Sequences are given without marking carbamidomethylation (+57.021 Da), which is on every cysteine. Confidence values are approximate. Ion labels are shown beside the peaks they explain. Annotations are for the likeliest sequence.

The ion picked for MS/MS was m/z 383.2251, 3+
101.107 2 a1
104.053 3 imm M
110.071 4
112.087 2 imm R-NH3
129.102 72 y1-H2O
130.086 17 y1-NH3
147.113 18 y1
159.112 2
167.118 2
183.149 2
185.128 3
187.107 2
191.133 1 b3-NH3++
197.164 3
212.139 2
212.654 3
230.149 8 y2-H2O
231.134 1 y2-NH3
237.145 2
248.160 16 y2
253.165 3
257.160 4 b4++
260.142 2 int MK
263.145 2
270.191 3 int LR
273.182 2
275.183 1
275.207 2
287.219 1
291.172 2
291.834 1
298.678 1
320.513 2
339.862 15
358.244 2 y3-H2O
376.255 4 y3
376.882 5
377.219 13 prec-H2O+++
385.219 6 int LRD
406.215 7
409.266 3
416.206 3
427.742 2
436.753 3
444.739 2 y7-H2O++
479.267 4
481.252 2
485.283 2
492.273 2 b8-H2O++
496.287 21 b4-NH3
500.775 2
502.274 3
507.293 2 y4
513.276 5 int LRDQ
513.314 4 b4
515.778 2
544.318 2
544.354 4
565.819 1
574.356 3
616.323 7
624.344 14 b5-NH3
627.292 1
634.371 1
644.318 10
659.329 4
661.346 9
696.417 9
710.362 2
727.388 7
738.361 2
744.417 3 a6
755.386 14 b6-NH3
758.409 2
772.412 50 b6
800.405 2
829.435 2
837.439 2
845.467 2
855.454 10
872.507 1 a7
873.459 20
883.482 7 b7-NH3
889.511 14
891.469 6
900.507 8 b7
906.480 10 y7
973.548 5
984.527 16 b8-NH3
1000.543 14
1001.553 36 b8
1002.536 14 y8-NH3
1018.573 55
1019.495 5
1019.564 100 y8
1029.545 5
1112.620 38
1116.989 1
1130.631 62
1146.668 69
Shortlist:
1. KLRDQMKTK (confidence 0.99)
Elemental formula: C48H90N16O14S
Theoretical neutral mass: 1146.6543 Da
Precursor error: -0.7 ppm
Explained intensity: 51%
Cleavages seen: 7 of 8
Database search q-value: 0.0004
Source protein: Exocyst complex component 6B (EXOC6B, Q9Y2D4)
Position in protein: 146-154
Organism: Homo sapiens
Order taken from the database: R3-D4

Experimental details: The sample under study is from Homo sapiens. Sample conditions: strain: Jurkat; material: cells; health: T-cell acute lymphoblastic leukemia; treatment: lysis with Triton X-100; dose: 0.113% (w/v); detergent concentration: high relative to critical micelle concentration; extract: HLA class I immunoprecipitation (W6/32); fraction: pooled odd fractions. The spectra come from peptides that were not subjected to protease digestion. Acquired on Orbitrap Fusion Lumos.